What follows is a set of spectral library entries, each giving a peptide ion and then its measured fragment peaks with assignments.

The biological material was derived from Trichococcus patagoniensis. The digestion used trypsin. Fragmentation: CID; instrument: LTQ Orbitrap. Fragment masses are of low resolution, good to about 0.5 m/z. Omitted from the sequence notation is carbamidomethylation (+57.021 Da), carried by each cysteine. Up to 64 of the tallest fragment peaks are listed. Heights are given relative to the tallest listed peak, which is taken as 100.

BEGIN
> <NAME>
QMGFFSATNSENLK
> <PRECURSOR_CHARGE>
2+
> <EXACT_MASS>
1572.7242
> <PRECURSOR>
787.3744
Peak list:
778.28/100 = p-H2O^2+
963.22/45 = y9
769.64/37
1110.21/36 = y10
805.22/18 = y7
1314.37/17 = b12 or y12
876.40/16 = y8
446.70/16 = b4-NH3
768.93/11 = b7
1019.46/11
593.90/10 = b5-NH3
760.73/9
704.15/9 = y6
770.27/7
765.93/7
1065.57/7
733.81/6
772.79/6
565.72/5
1409.37/5 = b13-H2O
418.54/4
611.06/4 = b5
1410.30/4
590.25/4 = y5
946.41/4 = y9-NH3
945.19/4 = y9-H2O
1257.53/4 = y11
987.42/4
1296.96/3
374.18/3 = y3
751.18/3 = b7-H2O
686.00/3
852.22/3 = b8-H2O
753.97/3
317.22/3
1092.66/3
555.92/2
802.30/2
984.34/2 = b9
1182.45/2 = b11-H2O
725.37/2
1093.59/2
761.46/2
775.47/2
464.07/2 = b4
754.77/2
662.95/2
1427.41/2
681.37/2
1011.39/2
572.60/2
964.54/2
779.39/2
1029.94/2
948.41/2
863.92/2
716.27/2
847.57/2
970.54/2
746.16/2
1066.65/2
1074.06/2
853.00/2
1058.93/2
END
Match confidence: confident, 99%

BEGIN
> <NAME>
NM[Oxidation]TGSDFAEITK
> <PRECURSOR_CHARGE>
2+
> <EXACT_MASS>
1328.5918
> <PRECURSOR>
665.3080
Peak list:
1068.26/100 = y10
656.20/90 = p-H2O^2+
647.39/62
967.22/42 = y9
261.92/14 = b2
648.26/11
910.10/11 = y8
1082.19/11 = b10
624.22/10
633.37/10
1050.32/8 = y10-H2O
646.15/8
823.36/8 = y7
639.11/8
616.44/7
708.28/7 = y6
608.16/7 = y11^2+
622.00/6 = b6
1183.33/6 = b11
968.95/6
634.21/6
361.31/6
822.66/5
604.16/5 = b6-H2O
1063.99/5
248.16/5 = y2
1069.25/5 = y10 13C
610.97/4
612.87/4
951.56/4
934.10/4
560.82/4
557.27/4
638.51/4
615.49/3
632.65/3
599.18/3
928.15/3
717.66/3
606.80/3
490.26/3
657.16/3
363.12/3 = b3
984.42/3
1065.15/3
1165.03/2
1225.25/2
345.10/2
558.37/2
585.45/2
839.91/2
525.73/2
751.11/2 = b7-H2O
548.36/2
244.29/2
986.55/2
1051.30/2
681.94/2
805.18/2 = y7-H2O
1018.11/2
741.66/2
301.17/2
968.33/2 = y9 13C
587.04/2
END
Match confidence: confident, 99%

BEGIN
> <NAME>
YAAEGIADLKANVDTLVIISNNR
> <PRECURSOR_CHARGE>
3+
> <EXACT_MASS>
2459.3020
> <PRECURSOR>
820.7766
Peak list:
1018.39/100
982.91/64
1029.32/61 = y9 or b20^2+
929.14/61
968.51/55
872.87/48 = b17^2+
901.38/39
490.22/32 = y4
985.65/30
844.77/29
780.23/23
1016.34/23
603.15/21 = y5
716.47/20 = b14^2+ or y6
1074.68/19
863.54/17
920.39/16
986.29/15 = b19^2+
402.84/14 = y3
1124.34/14
787.98/13
1017.32/13
805.70/12
915.49/12
605.16/12 = b6
1125.28/12
971.83/11
1020.30/11
774.14/11
894.27/11
919.73/10
918.88/10
754.53/10
835.88/9 = y15^2+
864.26/9
660.93/9
860.46/9
807.22/9
748.66/9
1013.68/9 = y19^2+
798.41/8 = y7-NH3
976.62/8
883.21/7
903.31/7
706.45/7
1019.28/7
969.44/7
1240.25/7
1010.41/7
866.00/7
479.74/7
893.03/7 = y16^2+
791.08/7 = b8
726.51/6
802.34/6
1113.31/6
763.84/6
803.14/6
959.01/6
1217.22/6
1244.65/6
756.16/6
606.01/6 = b6 13C
491.84/6
END
Match confidence: confident, 99%

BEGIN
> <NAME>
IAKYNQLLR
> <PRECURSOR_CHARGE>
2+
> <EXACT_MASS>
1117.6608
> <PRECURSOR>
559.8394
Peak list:
467.92/100 = y7^2+
806.34/66 = y6
503.23/38 = y8^2+
643.24/24 = y5
934.74/22 = y7
550.90/21 = p-H2O^2+
807.41/19 = y6 13C
458.94/10
944.27/9 = b8
542.89/7
541.28/7
299.68/7
444.29/6
549.19/6
476.17/6 = b4
644.53/6
504.05/5
540.42/5
917.05/5
541.98/5
184.72/5
508.44/5
712.40/5
935.50/5
927.46/4 = b8-NH3
496.48/4
772.97/4
988.92/4
348.78/4
888.13/4
345.74/4
630.12/4
817.37/3
498.80/3
527.35/3
779.07/3
401.04/3 = y3
417.13/3
489.36/3
661.26/3
714.21/3
505.09/3
313.16/3 = b3
677.38/3
640.09/3
450.34/3
552.48/3
401.88/3
528.37/3
431.26/3
385.14/3
175.02/3 = y1
543.63/3
254.05/3
211.60/2
295.94/2
484.92/2
343.14/2
816.56/2
628.39/2
472.19/2
395.80/2
638.13/2
605.22/2
END
Match confidence: confident, 99%